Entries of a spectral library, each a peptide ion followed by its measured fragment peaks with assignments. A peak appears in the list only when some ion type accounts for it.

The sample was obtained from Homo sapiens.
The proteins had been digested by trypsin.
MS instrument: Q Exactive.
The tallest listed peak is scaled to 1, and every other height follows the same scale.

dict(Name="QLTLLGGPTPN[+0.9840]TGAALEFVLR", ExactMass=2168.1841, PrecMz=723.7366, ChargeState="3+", mz_array=[175.118, 242.149, 313.149, 314.133, 387.270, 439.250, 534.337, 663.384, 772.398, 776.462, 847.504, 918.541, 975.557, 1076.599, 1288.689], intensity_array=[0.18, 0.05, 0.08, 0.07, 0.05, 0.05, 0.20, 0.40, 0.06, 0.28, 0.50, 0.18, 0.50, 0.22, 1.00], ion=["y1", "b2", "internal-GGPT", "internal-TPN[+0.9840]", "y3", "b4-NH3", "y4", "y5", "y15^2", "y6", "y7", "y8", "y9", "y10", "y12"])
Chance of being right: 95%

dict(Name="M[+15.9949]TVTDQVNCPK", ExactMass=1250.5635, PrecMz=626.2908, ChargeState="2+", mz_array=[147.112, 221.095, 231.079, 244.166, 249.090, 330.147, 347.171, 348.157, 461.215, 560.289, 671.314, 688.343, 803.375, 904.414, 1003.485, 1086.522, 1104.534], intensity_array=[0.08, 0.10, 0.06, 0.19, 0.24, 0.10, 0.07, 0.04, 0.18, 0.04, 0.04, 0.23, 0.29, 1.00, 0.48, 0.09, 0.13], ion=["y1", "a2", "b2-H2O", "y2", "b2", "b3-H2O", "y3", "b3", "y4", "y5", "y6-NH3", "y6", "y7", "y8", "y9", "y10-H2O", "y10"])
Chance of being right: 99%

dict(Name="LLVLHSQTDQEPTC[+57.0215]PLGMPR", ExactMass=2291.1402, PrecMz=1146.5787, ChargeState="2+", mz_array=[175.118, 227.175, 272.170, 326.243, 439.331, 460.231, 576.384, 663.422, 670.367, 892.514, 931.455, 1007.541, 1028.499, 1135.592, 1264.638, 1285.602, 1501.656, 1716.783, 1853.821, 2292.136], intensity_array=[0.01, 0.06, 0.05, 0.06, 0.01, 0.01, 0.06, 0.02, 0.09, 0.01, 0.01, 0.07, 0.18, 0.02, 0.04, 0.08, 0.03, 0.24, 0.17, 1.00], ion=["y1", "b2", "y2", "b3", "b4", "y4", "b5", "b6", "y6", "b8", "y8", "b9", "y9", "b10", "b11", "y11", "y13", "y15", "y16", "precursor"])
Chance of being right: 99%